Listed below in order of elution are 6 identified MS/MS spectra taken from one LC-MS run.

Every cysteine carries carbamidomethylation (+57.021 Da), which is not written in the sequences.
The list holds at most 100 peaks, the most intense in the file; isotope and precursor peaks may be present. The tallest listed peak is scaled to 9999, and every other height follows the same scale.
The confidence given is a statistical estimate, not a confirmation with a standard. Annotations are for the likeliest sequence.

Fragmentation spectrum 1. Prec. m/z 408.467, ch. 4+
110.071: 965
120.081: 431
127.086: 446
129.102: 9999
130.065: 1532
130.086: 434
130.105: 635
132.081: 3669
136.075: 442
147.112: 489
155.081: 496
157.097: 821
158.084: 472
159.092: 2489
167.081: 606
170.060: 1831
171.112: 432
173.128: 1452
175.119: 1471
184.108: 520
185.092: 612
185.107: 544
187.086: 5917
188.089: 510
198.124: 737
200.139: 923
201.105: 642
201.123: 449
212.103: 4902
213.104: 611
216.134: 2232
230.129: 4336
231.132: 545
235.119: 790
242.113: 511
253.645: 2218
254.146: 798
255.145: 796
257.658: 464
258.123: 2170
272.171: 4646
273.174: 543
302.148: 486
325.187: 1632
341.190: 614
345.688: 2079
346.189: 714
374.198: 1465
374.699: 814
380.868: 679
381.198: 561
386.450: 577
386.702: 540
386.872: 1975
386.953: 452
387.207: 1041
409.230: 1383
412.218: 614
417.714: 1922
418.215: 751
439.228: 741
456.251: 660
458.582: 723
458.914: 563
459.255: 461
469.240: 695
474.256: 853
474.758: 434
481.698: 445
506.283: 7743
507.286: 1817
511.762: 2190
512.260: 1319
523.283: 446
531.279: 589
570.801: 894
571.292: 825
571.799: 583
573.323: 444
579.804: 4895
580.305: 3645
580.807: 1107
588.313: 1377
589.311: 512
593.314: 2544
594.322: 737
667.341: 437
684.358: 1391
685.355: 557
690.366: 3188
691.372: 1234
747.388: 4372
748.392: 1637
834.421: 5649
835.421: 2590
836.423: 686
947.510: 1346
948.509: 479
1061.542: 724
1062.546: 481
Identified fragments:
- y1, 175.12
- y2, 272.17
- y4, 506.28
- y4(2+), 253.65
- y5, 593.31
- y6, 690.37
- y6(2+), 345.69
- y7, 747.39
- y7(2+), 374.20
- y8, 834.42
- y8(2+), 417.71
- y9, 947.51
- y9(2+), 474.26
- y10, 1061.54
- y10(2+), 531.28
- y11(2+), 579.80
- y11(3+), 386.87
- y13(3+), 458.58
- b2, 258.12
- y2-NH3, 255.15
- y11-H2O(2+), 570.80
- y11-NH3(2+), 571.29
- a2, 230.13
- internal GP-CO, 127.09
- internal GP, 155.08
- internal PS-CO, 157.10
- internal PS-H2O, 167.08
- internal IS-CO, 173.13
- internal PN-CO, 184.11
- internal PS, 185.09
- internal SK-H2O, 198.12
- internal IS, 201.12
- internal PN, 212.10
- internal SK, 216.13
- internal PH, 235.12
- internal SGP, 242.11
- internal PNI, 325.19
- internal PNIS, 412.22
- internal PNISG, 469.24
- immonium H, 110.07
- immonium W, 159.09
- internal PN 13C, 213.10
- a2 13C, 231.13
- y4(2+) 13C, 254.15
- y2 13C, 273.17
- y6(2+) 13C, 346.19
- y7(2+) 13C, 374.70
- y11(3+) 13C, 387.21
- y8(2+) 13C, 418.22
- y13(3+) 13C, 458.91
- y9(2+) 13C, 474.76
- y4 13C, 507.29
- y11-NH3(2+) 13C, 571.80
- y11(2+) 13C, 580.31
- y11(2+) 13C2, 580.81
- y5 13C, 594.32
- y6 13C, 691.37
- y7 13C, 748.39
- y8 13C, 835.42
- y8 13C2, 836.42
- y9 13C, 948.51
- y10 13C, 1062.55
Top hit: AWSKPNISGPSPHPR
How sure: high
Modified residues: none | Formula: C73H111N23O20 | Protein: F-box only protein 42 (FBXO42, Q6P3S6)

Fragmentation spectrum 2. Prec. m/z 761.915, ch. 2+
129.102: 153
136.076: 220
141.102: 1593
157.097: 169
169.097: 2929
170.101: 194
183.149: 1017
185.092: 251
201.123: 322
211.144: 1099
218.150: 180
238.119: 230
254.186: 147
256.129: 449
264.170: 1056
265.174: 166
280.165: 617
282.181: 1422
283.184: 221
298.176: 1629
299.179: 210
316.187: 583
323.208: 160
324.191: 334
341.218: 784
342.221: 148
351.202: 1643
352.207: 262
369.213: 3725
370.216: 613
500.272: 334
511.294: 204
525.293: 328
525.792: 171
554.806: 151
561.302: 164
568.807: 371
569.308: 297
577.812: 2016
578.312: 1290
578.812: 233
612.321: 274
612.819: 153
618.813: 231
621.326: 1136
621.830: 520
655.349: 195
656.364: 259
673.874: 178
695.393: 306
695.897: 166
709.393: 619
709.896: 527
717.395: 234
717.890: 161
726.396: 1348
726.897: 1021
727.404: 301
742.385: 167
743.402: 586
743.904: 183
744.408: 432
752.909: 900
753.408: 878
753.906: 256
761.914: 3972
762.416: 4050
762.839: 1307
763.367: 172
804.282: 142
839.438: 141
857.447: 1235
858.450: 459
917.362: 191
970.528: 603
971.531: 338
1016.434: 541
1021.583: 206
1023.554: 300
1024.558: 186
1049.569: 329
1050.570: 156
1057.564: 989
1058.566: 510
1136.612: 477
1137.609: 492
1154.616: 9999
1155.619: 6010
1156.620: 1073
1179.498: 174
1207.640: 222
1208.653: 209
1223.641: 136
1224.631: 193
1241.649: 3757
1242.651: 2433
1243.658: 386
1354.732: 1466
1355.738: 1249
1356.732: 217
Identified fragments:
- y3, 316.19
- y5, 500.27
- y7, 743.40
- y8, 857.45
- y9, 970.53
- y10, 1057.56
- y11, 1154.62
- y11(2+), 577.81
- y12, 1241.65
- y12(2+), 621.33
- y13, 1354.73
- y14(2+), 726.40
- b2, 169.10
- b3, 282.18
- b4, 369.21
- b10, 1023.55
- b12, 1207.64
- b14(2+), 709.39
- y2-H2O, 201.12
- y3-H2O, 298.18
- y8-H2O, 839.44
- y11-H2O, 1136.61
- y11-H2O(2+), 568.81
- y12-H2O, 1223.64
- y12-NH3, 1224.63
- y12-H2O(2+), 612.32
- y14-H2O(2+), 717.40
- b3-H2O, 264.17
- b4-H2O, 351.20
- a2, 141.10
- a3, 254.19
- a4, 341.22
- precursor-H2O(2+), 752.91
- precursor(2+), 761.91
- internal SP-CO, 157.10
- internal PL-CO, 183.15
- internal SP, 185.09
- internal PL, 211.14
- internal PSLNSR, 655.35
- b2 13C, 170.10
- b3-H2O 13C, 265.17
- b3 13C, 283.18
- y3-H2O 13C, 299.18
- a4 13C, 342.22
- b4-H2O 13C, 352.21
- b4 13C, 370.22
- y11-H2O(2+) 13C, 569.31
- y11(2+) 13C, 578.31
- y11(2+) 13C2, 578.81
- y12-H2O(2+) 13C, 612.82
- y12(2+) 13C, 621.83
- b14(2+) 13C, 709.90
- y14-H2O(2+) 13C, 717.89
- y14(2+) 13C, 726.90
- y14(2+) 13C2, 727.40
- y7 13C, 744.41
- precursor-H2O(2+) 13C, 753.41
- precursor-H2O(2+) 13C2, 753.91
- precursor(2+) 13C, 762.42
- y8 13C, 858.45
- y9 13C, 971.53
- b10 13C, 1024.56
- y10 13C, 1058.57
- y11-H2O 13C, 1137.61
- y11 13C, 1155.62
- y11 13C2, 1156.62
- b12 13C, 1208.65
- y12 13C, 1242.65
- y12 13C2, 1243.66
- y13 13C, 1355.74
- y13 13C2, 1356.73
Top hit: APLSPSLNSRPSPIS
How sure: high
Modified residues: none | Formula: C66H111N19O22 | Protein: F-box only protein 42 (FBXO42, Q6P3S6)

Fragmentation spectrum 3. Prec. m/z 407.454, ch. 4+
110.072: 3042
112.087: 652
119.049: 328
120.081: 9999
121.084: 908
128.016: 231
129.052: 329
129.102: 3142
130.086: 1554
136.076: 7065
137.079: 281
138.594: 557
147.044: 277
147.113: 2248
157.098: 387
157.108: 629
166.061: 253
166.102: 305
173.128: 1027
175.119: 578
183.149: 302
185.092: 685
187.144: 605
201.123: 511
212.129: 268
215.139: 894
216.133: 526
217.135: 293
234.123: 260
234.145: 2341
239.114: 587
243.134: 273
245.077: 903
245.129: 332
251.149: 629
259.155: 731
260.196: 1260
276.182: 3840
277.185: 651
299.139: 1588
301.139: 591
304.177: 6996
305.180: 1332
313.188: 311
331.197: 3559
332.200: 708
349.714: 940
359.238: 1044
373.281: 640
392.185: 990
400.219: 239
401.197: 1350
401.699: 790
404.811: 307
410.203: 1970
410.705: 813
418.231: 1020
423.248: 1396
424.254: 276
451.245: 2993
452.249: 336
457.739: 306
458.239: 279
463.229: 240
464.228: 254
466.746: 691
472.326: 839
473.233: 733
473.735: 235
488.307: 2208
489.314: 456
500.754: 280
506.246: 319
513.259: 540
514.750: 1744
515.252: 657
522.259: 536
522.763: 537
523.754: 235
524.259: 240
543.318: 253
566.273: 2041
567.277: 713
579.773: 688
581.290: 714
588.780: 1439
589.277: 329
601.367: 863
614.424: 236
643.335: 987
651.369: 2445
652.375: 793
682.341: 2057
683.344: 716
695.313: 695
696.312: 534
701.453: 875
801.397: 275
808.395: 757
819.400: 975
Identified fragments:
- y1, 147.11
- y2, 234.15
- y3, 331.20
- y3(2+), 166.10
- y4, 418.23
- y5, 581.29
- y6, 682.34
- y7, 819.40
- y7(2+), 410.20
- y8(2+), 466.75
- y10(2+), 588.78
- b2, 304.18
- b3, 451.25
- b4, 566.27
- b5, 695.31
- b6, 808.40
- b7(2+), 473.23
- b8(2+), 523.75
- y1-H2O, 129.10
- y1-NH3, 130.09
- y2-H2O, 216.13
- y3-H2O, 313.19
- y3-H2O(2+), 157.10
- y4-H2O, 400.22
- y8-H2O(2+), 457.74
- y9-H2O(2+), 522.26
- y10-H2O(2+), 579.77
- b7-H2O(2+), 464.23
- b8-H2O(2+), 514.75
- a2, 276.18
- a3, 423.25
- internal SP, 185.09
- internal EI-CO, 215.14
- internal HT, 239.11
- internal EI, 243.13
- internal DE, 245.08
- internal IH, 251.15
- immonium H, 110.07
- immonium R-NH3, 112.09
- immonium F, 120.08
- immonium Y, 136.08
- immonium F 13C, 121.08
- immonium Y 13C, 137.08
- a2 13C, 277.19
- b2 13C, 305.18
- y3 13C, 332.20
- y7(2+) 13C, 410.71
- a3 13C, 424.25
- b3 13C, 452.25
- y8-H2O(2+) 13C, 458.24
- b7(2+) 13C, 473.74
- b8-H2O(2+) 13C, 515.25
- y9-H2O(2+) 13C, 522.76
- b8(2+) 13C, 524.26
- b4 13C, 567.28
- y10(2+) 13C, 589.28
- y6 13C, 683.34
- b5 13C, 696.31
Top hit: RFFDEIHTYSPSK
How sure: high
Modified residues: none | Formula: C75H107N19O22 | Protein: F-box only protein 42 (FBXO42, Q6P3S6)

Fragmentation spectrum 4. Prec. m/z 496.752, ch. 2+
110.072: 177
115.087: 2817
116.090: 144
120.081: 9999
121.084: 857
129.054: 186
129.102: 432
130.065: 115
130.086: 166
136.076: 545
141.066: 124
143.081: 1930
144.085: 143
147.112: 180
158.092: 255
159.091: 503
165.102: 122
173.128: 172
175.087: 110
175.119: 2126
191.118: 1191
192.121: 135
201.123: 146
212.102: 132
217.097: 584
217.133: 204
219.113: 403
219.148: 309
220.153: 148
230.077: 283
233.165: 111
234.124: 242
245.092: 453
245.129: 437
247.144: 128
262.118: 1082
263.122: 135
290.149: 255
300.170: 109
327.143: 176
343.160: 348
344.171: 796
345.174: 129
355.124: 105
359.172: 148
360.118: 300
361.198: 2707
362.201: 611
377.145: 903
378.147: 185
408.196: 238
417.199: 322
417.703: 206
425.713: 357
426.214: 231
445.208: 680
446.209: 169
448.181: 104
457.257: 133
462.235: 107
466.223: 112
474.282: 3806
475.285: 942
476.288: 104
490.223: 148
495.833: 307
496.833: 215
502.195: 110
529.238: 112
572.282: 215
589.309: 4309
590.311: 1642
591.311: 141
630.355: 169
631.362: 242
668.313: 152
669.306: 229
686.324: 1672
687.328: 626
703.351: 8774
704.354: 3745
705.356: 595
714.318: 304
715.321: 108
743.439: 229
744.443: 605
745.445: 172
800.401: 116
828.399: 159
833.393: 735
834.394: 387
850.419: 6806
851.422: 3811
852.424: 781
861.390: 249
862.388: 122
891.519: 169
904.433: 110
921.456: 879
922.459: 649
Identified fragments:
- y1, 175.12
- y2, 361.20
- y3, 474.28
- y4, 589.31
- y5, 703.35
- y6, 850.42
- y6(2+), 425.71
- y7, 921.46
- b2, 143.08
- b3, 290.15
- y1-NH3, 158.09
- y2-NH3, 344.17
- y3-NH3, 457.26
- y4-NH3, 572.28
- y5-NH3, 686.32
- y6-NH3, 833.39
- y6-NH3(2+), 417.20
- y7-NH3, 904.43
- b5-NH3, 502.20
- a2, 115.09
- internal AF-CO, 191.12
- internal AF, 219.11
- internal ND, 230.08
- internal FN-CO, 234.12
- internal FN, 262.12
- internal LW, 300.17
- internal NDL, 343.16
- internal FND, 377.15
- internal AFND, 448.18
- internal NDLW, 529.24
- immonium F, 120.08
- immonium W, 159.09
- a2 13C, 116.09
- immonium F 13C, 121.08
- b2 13C, 144.09
- internal AF-CO 13C, 192.12
- internal FN 13C, 263.12
- y2-NH3 13C, 345.17
- y2 13C, 362.20
- internal FND 13C, 378.15
- y6-NH3(2+) 13C, 417.70
- y6(2+) 13C, 426.21
- y3 13C, 475.29
- y3 13C2, 476.29
- y4 13C, 590.31
- y4 13C2, 591.31
- y5-NH3 13C, 687.33
- y5 13C, 704.35
- y5 13C2, 705.36
- y6-NH3 13C, 834.39
- y6 13C, 851.42
- y6 13C2, 852.42
- y7 13C, 922.46
Top hit: AAFNDLWR
How sure: high
Modified residues: none | Formula: C46H65N13O12 | Protein: F-box only protein 42 (FBXO42, Q6P3S6)

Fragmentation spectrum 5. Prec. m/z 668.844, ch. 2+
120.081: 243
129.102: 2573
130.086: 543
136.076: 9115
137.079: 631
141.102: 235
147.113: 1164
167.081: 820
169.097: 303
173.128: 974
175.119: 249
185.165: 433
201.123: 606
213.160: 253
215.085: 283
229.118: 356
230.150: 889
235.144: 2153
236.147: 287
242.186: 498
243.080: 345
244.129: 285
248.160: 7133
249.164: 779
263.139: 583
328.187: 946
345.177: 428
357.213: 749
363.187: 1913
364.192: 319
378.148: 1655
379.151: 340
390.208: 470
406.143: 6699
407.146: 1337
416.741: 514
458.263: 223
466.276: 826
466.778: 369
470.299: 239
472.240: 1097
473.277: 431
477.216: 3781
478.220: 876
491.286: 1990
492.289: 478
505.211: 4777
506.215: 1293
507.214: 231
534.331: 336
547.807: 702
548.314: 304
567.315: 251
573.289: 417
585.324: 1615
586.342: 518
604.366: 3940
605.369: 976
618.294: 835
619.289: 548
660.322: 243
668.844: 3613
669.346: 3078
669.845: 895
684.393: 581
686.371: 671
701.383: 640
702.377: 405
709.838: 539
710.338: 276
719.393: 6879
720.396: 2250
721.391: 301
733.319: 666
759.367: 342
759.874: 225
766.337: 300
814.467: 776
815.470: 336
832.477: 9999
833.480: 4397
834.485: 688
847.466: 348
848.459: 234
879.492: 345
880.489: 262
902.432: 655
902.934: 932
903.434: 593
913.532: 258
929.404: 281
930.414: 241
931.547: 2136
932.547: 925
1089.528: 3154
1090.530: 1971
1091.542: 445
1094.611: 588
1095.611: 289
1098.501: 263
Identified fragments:
- y1, 147.11
- y2, 248.16
- y3, 363.19
- y4, 491.29
- y5, 604.37
- y6, 719.39
- y7, 832.48
- y7(2+), 416.74
- y8, 931.55
- y8(2+), 466.28
- y9, 1094.61
- y9(2+), 547.81
- b2, 243.08
- b3, 406.14
- b4, 505.21
- b5, 618.29
- b6, 733.32
- b9, 1089.53
- y1-H2O, 129.10
- y1-NH3, 130.09
- y2-H2O, 230.15
- y3-H2O, 345.18
- y6-H2O, 701.38
- y7-H2O, 814.47
- y8-H2O, 913.53
- a2, 215.09
- a3, 378.15
- a4, 477.22
- precursor(2+), 668.84
- internal VL-CO, 185.17
- internal LD-CO, 201.12
- internal VL, 213.16
- internal LD, 229.12
- internal YV-CO, 235.14
- internal IK, 242.19
- internal KD, 244.13
- internal YV, 263.14
- internal VLD, 328.19
- internal DIK, 357.21
- internal IKDT, 458.26
- internal LDIK, 470.30
- internal DIKD, 472.24
- immonium Y, 136.08
- immonium Y 13C, 137.08
- internal YV-CO 13C, 236.15
- y2 13C, 249.16
- y3 13C, 364.19
- a3 13C, 379.15
- b3 13C, 407.15
- y8(2+) 13C, 466.78
- a4 13C, 478.22
- y4 13C, 492.29
- b4 13C, 506.22
- b4 13C2, 507.21
- y9(2+) 13C, 548.31
- y5 13C, 605.37
- precursor(2+) 13C, 669.35
- precursor(2+) 13C2, 669.85
- y6 13C, 720.40
- y7-H2O 13C, 815.47
- y7 13C, 833.48
- y7 13C2, 834.49
- y8 13C, 932.55
- b9 13C, 1090.53
- b9 13C2, 1091.54
- y9 13C, 1095.61
Top hit: [Gln->pyro-Glu]-QMYVLDIKDTK
How sure: high
Modified residues: cyclisation to pyroglutamate on the N-terminus | Formula: C60H97N13O19S | Protein: F-box only protein 42 (FBXO42, Q6P3S6)

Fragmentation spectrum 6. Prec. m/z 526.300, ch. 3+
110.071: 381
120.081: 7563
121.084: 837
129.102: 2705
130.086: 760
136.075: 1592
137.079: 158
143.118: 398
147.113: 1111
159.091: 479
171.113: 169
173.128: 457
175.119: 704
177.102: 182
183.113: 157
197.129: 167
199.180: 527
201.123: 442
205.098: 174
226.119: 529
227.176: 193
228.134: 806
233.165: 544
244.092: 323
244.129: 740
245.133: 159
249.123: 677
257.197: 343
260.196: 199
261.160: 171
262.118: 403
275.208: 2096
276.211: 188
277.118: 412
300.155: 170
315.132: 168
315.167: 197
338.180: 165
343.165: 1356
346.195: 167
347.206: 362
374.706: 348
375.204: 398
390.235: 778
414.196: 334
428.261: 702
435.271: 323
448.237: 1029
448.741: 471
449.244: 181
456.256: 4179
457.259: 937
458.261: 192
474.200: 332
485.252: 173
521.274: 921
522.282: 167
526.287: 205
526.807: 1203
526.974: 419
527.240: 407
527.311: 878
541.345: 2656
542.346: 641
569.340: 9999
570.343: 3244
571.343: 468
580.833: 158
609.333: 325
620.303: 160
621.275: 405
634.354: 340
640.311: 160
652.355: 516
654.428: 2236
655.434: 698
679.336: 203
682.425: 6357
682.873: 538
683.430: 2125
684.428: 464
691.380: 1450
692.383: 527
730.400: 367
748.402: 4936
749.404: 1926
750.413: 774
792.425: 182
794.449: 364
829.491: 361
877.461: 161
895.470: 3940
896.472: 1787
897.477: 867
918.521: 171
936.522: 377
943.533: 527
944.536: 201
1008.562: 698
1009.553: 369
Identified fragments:
- y1, 147.11
- y2, 275.21
- y3, 390.24
- y4, 521.27
- y5, 634.35
- y6, 691.38
- y6(2+), 346.20
- y7, 748.40
- y7(2+), 374.71
- y8, 895.47
- y8(2+), 448.24
- y9, 1008.56
- b4, 456.26
- b5, 569.34
- b6, 682.43
- b7, 829.49
- b9, 943.53
- y1-H2O, 129.10
- y1-NH3, 130.09
- y2-H2O, 257.20
- y8-H2O, 877.46
- a4, 428.26
- a5, 541.35
- a6, 654.43
- internal GL-CO, 143.12
- internal GL, 171.11
- internal FG-CO, 177.10
- internal LI-CO, 199.18
- internal FG, 205.10
- internal LI, 227.18
- internal GGL, 228.13
- internal IF-CO, 233.17
- internal DK, 244.13
- internal LM, 245.13
- internal IF, 261.16
- internal FGG, 262.12
- internal GEL, 300.16
- internal IFGG, 375.20
- immonium F, 120.08
- immonium F 13C, 121.08
- y2 13C, 276.21
- y8(2+) 13C, 448.74
- y8(2+) 13C2, 449.24
- b4 13C, 457.26
- b4 13C2, 458.26
- y4 13C, 522.28
- a5 13C, 542.35
- b5 13C, 570.34
- b5 13C2, 571.34
- a6 13C, 655.43
- b6 13C, 683.43
- b6 13C2, 684.43
- y6 13C, 692.38
- y7 13C, 749.40
- y7 13C2, 750.41
- y8 13C, 896.47
- y8 13C2, 897.48
- b9 13C, 944.54
Top hit: RGELIIFGGLMDKK
How sure: high
Modified residues: none | Formula: C71H121N19O19S | Protein: F-box only protein 42 (FBXO42, Q6P3S6)

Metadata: The sample comes from Homo sapiens. Spectra were acquired by HCD fragmentation.